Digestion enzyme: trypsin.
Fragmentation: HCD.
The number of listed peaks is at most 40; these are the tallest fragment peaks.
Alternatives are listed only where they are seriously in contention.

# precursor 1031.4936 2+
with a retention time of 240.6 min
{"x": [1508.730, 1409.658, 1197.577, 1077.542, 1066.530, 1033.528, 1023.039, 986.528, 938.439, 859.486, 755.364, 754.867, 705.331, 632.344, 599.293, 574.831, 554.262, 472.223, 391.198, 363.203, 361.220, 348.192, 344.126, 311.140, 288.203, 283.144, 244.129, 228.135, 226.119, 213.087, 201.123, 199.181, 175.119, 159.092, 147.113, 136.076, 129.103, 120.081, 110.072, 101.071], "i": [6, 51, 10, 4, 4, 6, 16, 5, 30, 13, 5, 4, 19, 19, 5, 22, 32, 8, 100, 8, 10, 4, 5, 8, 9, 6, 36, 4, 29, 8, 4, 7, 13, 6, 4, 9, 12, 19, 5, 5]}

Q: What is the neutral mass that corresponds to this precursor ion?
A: Taking the proton mass 1.00728 off the m/z and then multiplying by 2 gives 2060.973 Da.

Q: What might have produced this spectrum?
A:
#1 (carb)-SIFYVPDMKPSMFDVSR - 99%

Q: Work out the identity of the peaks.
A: {"120.081": "imm F", "136.076": "imm Y", "175.119": "y1", "213.087": "internal-PD", "226.119": "b2-H2O", "244.129": "b2", "283.144": "internal-FY-CO", "311.140": "internal-FY", "344.126": "internal-PDM", "361.220": "y3", "363.203": "a3", "391.198": "b3", "472.223": "internal-PDMK", "554.262": "b4", "599.293": "y10++", "705.331": "y12++", "754.867": "y13++", "755.364": "y13++ M+1", "938.439": "y8", "1066.530": "y9", "1197.577": "y10", "1409.658": "y12", "1508.730": "y13"}